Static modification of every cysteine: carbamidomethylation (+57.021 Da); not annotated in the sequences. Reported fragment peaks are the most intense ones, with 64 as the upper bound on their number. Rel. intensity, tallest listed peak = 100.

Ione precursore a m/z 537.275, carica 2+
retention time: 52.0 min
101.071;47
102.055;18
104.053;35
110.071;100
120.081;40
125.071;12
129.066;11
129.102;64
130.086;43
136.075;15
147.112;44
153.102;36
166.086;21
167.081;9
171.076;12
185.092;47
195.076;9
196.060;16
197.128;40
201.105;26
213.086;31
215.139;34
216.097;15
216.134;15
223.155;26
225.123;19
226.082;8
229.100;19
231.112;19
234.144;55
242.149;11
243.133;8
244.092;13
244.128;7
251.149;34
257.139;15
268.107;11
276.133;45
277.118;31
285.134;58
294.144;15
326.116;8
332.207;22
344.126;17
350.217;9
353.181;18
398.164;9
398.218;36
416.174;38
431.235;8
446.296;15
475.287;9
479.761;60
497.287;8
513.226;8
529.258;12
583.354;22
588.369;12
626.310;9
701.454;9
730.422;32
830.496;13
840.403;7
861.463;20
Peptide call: DPMFHLVSK, 0.99
Monoisotopic mass: 1072.5376 Da; Bonds covered: 7 of 8; Species: Brugia malayi; Observed mass: 1072.535 Da; Order not fixed by the main ion series: L6-V7
Peak identities: immonium H (110.071), y1-H2O (129.102), y8++ (479.761), FH internal (285.134), y2 (234.144), a2 (185.092), y1 (147.112), y1-NH3 (130.086), immonium F (120.081), MFH internal (416.174), FHL internal (398.218), immonium M (104.053), HL internal (251.149), y4-NH3++ (215.139), y6 (730.422), b2 (213.086), HL-CO internal (223.155), PM-CO internal (201.105), y5 (583.354), y7 (861.463), PM internal (229.100), b3 (344.126), y4 (446.296), y2-H2O (216.134), FH-CO internal (257.139), MFHL internal (529.258), HLV internal (350.217), PMFHL internal (626.310), b2-H2O (195.076), PMFH internal (513.226), FHLV internal (497.287), b3-H2O (326.116), y7++ (431.235), b7 (840.403)

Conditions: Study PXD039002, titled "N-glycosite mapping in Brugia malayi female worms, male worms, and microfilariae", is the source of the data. Species sampled: Brugia malayi. Sample conditions: material: microfilariae; time: microfilariae; treatment: PNGase F deglycosylation in 18O water; extract: total tryptic peptides (no enrichment). Proteins were digested with trypsin. Tandem mass spectra were obtained on Q Exactive by means of HCD fragmentation.